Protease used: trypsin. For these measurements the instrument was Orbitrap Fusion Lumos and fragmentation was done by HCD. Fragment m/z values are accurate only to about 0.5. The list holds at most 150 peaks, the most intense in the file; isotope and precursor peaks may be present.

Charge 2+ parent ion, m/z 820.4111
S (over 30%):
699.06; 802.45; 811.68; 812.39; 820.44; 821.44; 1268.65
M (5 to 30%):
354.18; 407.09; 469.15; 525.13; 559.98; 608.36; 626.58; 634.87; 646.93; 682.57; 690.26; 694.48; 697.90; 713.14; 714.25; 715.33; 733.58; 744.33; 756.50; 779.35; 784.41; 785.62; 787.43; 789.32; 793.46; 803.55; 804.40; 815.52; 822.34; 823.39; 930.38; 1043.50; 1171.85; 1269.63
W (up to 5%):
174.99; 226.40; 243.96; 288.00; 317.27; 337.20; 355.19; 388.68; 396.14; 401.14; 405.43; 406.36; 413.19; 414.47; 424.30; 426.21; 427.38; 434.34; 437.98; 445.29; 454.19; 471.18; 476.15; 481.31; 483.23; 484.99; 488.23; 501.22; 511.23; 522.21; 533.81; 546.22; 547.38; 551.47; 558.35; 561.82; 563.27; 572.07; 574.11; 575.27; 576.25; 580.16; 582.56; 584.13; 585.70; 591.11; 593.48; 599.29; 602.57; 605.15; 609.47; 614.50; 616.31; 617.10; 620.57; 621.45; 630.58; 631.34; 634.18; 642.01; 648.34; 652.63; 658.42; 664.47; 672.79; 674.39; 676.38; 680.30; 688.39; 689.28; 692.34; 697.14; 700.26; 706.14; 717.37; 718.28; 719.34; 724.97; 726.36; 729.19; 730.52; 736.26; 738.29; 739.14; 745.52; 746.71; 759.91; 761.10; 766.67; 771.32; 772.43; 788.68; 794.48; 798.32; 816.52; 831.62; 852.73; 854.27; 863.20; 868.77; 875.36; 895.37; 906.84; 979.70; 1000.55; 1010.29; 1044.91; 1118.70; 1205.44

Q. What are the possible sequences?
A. QDKPQLDAQQQQGR (99%)

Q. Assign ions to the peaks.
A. 174.99 is y1 | 243.96 is b2 | 354.18 is b3-H2O | 469.15 is b4 | 471.18 is y4-NH3 | 488.23 is y4 | 599.29 is y5-NH3 | 616.31 is y5 | 634.87 is y11(2+) | 690.26 is y12-H2O(2+) or y12-NH3(2+) | 692.34 is b6-H2O | 699.06 is y12(2+) | 726.36 is y6-H2O | 733.58 is b13(2+) | 744.33 is y6 | 745.52 is y6 iso1 | 756.50 is y13(2+) | 811.68 is precursor-H2O(2+) | 812.39 is precursor-NH3(2+) | 815.52 is y7 | 816.52 is y7 iso1 | 930.38 is y8 | 1043.50 is y9 | 1268.65 is y11 | 1269.63 is y11 iso1

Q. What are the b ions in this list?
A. b2, b4 and b13.